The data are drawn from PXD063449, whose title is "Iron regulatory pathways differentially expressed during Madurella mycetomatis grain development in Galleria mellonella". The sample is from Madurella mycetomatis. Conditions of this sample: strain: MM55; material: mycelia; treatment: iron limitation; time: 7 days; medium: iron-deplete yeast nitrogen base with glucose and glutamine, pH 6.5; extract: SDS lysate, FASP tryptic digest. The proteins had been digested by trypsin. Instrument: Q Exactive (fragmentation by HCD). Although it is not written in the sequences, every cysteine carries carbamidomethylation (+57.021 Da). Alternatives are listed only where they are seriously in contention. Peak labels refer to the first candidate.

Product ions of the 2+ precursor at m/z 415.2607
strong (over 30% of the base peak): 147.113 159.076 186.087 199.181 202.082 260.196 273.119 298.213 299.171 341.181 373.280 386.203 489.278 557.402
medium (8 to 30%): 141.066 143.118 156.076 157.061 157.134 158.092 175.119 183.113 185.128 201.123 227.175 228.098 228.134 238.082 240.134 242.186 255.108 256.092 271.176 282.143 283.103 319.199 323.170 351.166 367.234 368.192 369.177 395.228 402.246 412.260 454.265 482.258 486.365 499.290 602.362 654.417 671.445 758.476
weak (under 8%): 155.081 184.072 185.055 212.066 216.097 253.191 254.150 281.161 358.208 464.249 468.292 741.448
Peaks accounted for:
mz,ion
141.07,b2-H2O
147.11,y1
159.08,b2
242.19,y2-H2O
255.11,b3-H2O
256.09,b3-NH3
260.20,y2
273.12,b3
298.21,int ALL
299.17,int NAL
373.28,y3
386.20,int SNAL
486.37,y4
557.40,y5
654.42,y6-NH3
671.45,y6
741.45,y7-NH3
758.48,y7
Sequences that fit:
1) ASNALLLK, 0.99
Modified residues: none
Precursor mass error: -0.1 ppm
Explained intensity: 48%
Cleavages seen: 7 of 7
Protein's organism: Madurella mycetomatis
Stretches of unproven order: none